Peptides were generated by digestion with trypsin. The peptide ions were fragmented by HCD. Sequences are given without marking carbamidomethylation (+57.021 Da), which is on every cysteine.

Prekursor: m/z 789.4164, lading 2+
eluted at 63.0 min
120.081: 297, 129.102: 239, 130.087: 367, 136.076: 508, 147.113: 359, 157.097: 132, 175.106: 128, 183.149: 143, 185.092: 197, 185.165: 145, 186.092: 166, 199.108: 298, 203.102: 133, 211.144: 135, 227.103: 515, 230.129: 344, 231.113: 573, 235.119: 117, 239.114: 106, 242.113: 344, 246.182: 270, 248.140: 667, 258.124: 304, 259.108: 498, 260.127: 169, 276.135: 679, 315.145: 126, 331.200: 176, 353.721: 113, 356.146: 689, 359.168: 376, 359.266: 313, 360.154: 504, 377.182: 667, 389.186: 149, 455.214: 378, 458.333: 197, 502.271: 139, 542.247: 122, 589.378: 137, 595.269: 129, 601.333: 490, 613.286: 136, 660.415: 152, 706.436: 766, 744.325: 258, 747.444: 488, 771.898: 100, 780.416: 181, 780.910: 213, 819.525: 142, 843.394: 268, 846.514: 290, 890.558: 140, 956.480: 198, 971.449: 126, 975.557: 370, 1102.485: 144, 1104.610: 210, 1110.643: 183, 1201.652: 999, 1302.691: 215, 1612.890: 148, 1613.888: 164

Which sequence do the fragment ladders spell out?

The precursor sits at m/z 789.4164 with charge 2+, so the neutral mass is 1576.818 Da.

Beginning at water plus a proton (19.018), read the y ions from the C-terminus:
y1 147.113: +128.095 = K
y2 246.182: +99.069 = V
y3 359.266: +113.084 = L/I
y4 458.333: +99.067 = V
y5 589.378: +131.045 = M
y6 660.415: +71.037 = A
y7 747.444: +87.029 = S
y8 846.514: +99.070 = V
y9 975.557: +129.043 = E
y11 1201.652: +226.095 = a gap, perhaps E + P
y12 1302.691: +101.039 = T
From the last y ion to the whole peptide (MH+): 275.13 = a gap, perhaps F + Q, or K + M(+15.99)

b series, N-terminal residue first, counted from a proton (1.007):
b2 276.135: +275.128 = a gap, perhaps F + Q, or K + M(+15.99)
b3 377.182: +101.047 = T

Putting the steps together: (275.128 Da)T(226.095 Da)EVSAMVLVK. This is not a full sequence. L is written for L/I.

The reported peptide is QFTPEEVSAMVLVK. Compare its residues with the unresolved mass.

275.128 Da is QF, whose residues add up to 275.127.
226.095 Da is PE, whose residues add up to 226.095.
Calculated mass 1576.817 Da; observed 1576.818 Da.

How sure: 99%
Interpreted peaks: immonium F 120.081, y1-H2O 129.102, y1-NH3 130.087, y1 147.113, TP internal 199.108, PE internal 227.103, y2 246.182, a2 248.140, b2-H2O 258.124, b2-NH3 259.108, b2 276.135, PEE internal 356.146, b3-H2O 359.168, y3 359.266, b3-NH3 360.154, b3 377.182, VSAM internal 389.186, PEEV internal 455.214, y4 458.333, PEEVS internal 542.247, y5 589.378, y11++ 601.333, PEEVSA internal 613.286, y6 660.415, y7 747.444, prec-H2O++ 780.416, prec-NH3++ 780.910, y8 846.514, b9-H2O 971.449, y9 975.557, b10-H2O 1102.485, y11 1201.652, y12 1302.691
Probably co-isolated: TTGVVLDSGDGVTHTVPIYEGYALPHAILR, charge 4, m/z 788.67; its peaks: b2 203.102, y6 706.436, y7 819.525, y8 890.558, y10 1110.643, y14 1612.890